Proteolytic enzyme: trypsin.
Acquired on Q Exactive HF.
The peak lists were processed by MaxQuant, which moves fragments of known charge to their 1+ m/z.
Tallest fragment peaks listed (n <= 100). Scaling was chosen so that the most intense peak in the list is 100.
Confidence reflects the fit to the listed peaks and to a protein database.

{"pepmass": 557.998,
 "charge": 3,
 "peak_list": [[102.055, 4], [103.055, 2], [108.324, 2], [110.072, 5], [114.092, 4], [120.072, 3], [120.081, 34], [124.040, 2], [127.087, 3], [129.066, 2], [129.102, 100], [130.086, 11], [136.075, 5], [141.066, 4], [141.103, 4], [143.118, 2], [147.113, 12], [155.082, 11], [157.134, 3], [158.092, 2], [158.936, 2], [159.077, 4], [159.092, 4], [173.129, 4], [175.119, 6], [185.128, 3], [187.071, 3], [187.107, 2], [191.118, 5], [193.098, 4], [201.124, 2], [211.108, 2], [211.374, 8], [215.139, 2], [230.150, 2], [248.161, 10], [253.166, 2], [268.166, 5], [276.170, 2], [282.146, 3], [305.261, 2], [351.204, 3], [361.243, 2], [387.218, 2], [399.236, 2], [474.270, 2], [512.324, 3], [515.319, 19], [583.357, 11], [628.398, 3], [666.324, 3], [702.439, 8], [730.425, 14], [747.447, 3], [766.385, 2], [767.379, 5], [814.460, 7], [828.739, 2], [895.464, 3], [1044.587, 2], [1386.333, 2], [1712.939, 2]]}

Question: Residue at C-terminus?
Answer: It is lysine (K).

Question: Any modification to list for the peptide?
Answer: Modifications to report: none.

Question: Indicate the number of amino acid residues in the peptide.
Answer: 15 residues in total.

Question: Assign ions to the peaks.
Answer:
m/z 147.113: y1 +K
m/z 248.161: y2 +T
m/z 361.243: y3 +L
m/z 515.319: y5 +PG
m/z 628.398: y6 +I
m/z 814.460: y8 +GE
m/z 399.236: b3 +IRE
m/z 512.324: b4 +I
m/z 583.357: b5 +A
m/z 730.425: b6 +F
m/z 1044.587: b9 +KGE
m/z 129.102: y1-18
m/z 130.086: y1-17
m/z 230.150: y2-18
m/z 201.124: y4-17^2
m/z 253.166: b2-17
m/z 127.087: b2-17^2
m/z 191.118: b3-18^2
m/z 268.166: internal-IPG
m/z 102.055: immonium E
m/z 120.081: immonium F

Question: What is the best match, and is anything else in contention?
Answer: IREIAFKGEIPGLTK 0.99

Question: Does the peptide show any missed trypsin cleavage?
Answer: It contains 2, located after R2 and K7.